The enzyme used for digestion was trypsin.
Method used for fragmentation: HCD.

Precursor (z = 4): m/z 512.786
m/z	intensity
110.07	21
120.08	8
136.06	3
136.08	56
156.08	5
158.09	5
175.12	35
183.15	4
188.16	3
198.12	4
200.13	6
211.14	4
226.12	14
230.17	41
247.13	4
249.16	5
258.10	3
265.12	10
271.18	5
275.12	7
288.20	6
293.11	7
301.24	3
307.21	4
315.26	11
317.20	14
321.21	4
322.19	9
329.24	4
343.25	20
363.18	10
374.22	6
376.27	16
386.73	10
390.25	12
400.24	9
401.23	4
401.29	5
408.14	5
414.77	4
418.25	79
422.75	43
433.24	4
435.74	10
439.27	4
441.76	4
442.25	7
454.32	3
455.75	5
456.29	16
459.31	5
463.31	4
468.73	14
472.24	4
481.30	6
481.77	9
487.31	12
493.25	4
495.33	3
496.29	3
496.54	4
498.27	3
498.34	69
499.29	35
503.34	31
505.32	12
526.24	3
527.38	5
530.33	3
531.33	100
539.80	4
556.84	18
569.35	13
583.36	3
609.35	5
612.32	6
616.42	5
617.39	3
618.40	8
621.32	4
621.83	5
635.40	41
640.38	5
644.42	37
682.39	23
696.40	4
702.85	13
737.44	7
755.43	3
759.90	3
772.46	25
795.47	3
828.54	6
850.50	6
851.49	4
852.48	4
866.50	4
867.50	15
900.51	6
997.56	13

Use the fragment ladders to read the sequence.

Precursor (4+) at m/z 512.786: neutral mass 2047.115 Da.

y series (read from the C-terminus; start 19.018, water plus a proton):
y1 175.12: +156.10 = R
y2 288.20: +113.08 = L/I
y3 401.29: +113.09 = L/I
y4 498.34: +97.05 = P
y5 635.40: +137.06 = H
y6 772.46: +137.06 = H
y7 900.51: +128.05 = Q
y8 997.56: +97.05 = P
Subtract the last y ion from the whole peptide (MH+): 1050.56 = an unread stretch

The b-ion series, read from the N-terminus, with a start of 1.007 (one proton):
b1 317.20: +316.19 = S with the terminal +229.16
b2 418.25: +101.05 = T
b3 531.33: +113.08 = L/I
b4 644.42: +113.09 = L/I

Across the two ladders, b 644.42 to the complement of y 997.56: 407.15 = an unread stretch

These steps get as far as [TMT6plex]-STLL(407.15 Da)PQHHPLLR, leaving the gaps open. L stands for leucine or isoleucine, which have the same mass.

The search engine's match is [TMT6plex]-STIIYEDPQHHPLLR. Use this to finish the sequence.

YED weighs 407.133, for the gap of 407.15.
Whole peptide: calculated 2047.105 Da, measured 2047.115.

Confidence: 0.90
Assignments: 110.07 is imm. H, 136.08 is imm. Y, 158.09 is y(1)-NH3, 175.12 is y(1), 183.15 is PL-CO internal, 198.12 is PQ-CO internal, 211.14 is PL internal, 226.12 is PQ internal, 230.17 is whole tag, 247.13 is HH-CO internal, 265.12 is YE-CO internal, 271.18 is y(2)-NH3, 275.12 is HH internal, 288.20 is y(2), 293.11 is YE internal, 317.20 is b(1), 363.18 is PQH internal, 386.73 is y(6)++, 390.25 is a(2), 400.24 is b(2)-H2O, 401.29 is y(3), 408.14 is YED internal, 418.25 is b(2), 442.25 is y(7)-NH3++, 498.34 is y(4), 499.29 is y(8)++, 503.34 is a(3), 531.33 is b(3), 612.32 is y(10)-H2O++, 616.42 is a(4), 621.32 is y(10)++, 635.40 is y(5), 644.42 is b(4), 702.85 is y(11)++, 755.43 is y(6)-NH3, 772.46 is y(6), 900.51 is y(7), 997.56 is y(8)